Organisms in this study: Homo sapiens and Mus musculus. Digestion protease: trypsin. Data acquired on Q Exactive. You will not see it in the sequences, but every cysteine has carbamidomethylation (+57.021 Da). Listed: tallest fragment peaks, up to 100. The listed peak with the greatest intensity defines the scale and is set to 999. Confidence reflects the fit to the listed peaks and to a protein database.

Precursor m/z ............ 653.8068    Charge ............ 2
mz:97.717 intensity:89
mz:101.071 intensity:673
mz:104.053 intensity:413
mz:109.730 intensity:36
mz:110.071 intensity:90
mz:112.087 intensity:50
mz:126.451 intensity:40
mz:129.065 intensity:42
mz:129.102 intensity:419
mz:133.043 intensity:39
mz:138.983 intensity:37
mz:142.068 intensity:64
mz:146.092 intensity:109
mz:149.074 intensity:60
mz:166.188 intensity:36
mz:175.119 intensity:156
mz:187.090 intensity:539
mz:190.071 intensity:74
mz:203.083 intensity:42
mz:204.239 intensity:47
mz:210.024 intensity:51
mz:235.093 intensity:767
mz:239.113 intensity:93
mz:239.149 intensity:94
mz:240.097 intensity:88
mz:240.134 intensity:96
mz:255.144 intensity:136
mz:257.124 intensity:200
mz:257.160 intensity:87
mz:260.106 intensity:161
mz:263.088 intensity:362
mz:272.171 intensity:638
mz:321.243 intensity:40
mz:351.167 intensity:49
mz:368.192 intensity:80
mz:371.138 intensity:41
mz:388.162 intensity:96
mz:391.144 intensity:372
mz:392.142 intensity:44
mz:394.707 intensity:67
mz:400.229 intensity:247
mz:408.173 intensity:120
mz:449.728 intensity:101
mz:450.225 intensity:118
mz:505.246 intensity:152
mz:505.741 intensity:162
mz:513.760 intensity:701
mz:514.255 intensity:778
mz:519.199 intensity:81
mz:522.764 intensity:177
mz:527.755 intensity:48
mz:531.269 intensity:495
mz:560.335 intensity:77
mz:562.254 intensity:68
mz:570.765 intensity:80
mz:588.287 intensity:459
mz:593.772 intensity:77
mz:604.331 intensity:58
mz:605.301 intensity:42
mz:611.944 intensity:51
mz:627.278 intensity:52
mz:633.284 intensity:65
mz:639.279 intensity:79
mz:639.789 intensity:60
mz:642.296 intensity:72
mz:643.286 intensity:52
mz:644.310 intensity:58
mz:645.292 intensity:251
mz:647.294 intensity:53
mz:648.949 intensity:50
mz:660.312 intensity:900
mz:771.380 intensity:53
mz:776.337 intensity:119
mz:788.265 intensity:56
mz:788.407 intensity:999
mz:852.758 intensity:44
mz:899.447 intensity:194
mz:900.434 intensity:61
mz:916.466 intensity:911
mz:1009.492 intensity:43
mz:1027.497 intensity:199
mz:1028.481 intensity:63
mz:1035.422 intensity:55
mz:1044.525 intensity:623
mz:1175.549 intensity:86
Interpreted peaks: 788.407 = y_6, 394.707 = y_6^2+, 916.466 = y_7 +Q, 1044.525 = y_8 +Q, 522.764 = y_8^2+, 1175.549 = y_9 +M, 588.287 = y_9^2+, 263.088 = b_2 +MM, 391.144 = b_3 +Q, 519.199 = b_4 +Q, 129.102 = y_1-H2O, 771.380 = y_6-NH3, 899.447 = y_7-NH3, 449.728 = y_7-H2O^2+, 450.225 = y_7-NH3^2+, 1027.497 = y_8-NH3, 513.760 = y_8-H2O^2+, 514.255 = y_8-NH3^2+, 235.093 = a_2, 645.292 = precursor-NH3^2+, 257.124 = int(QQ), 260.106 = int(MQ), 388.162 = int(MQQ), 101.071 = imm(Q), 104.053 = imm(M), 112.087 = imm(R-NH3)
Putative IDs:
1. MMQQRQEMPK [0.60]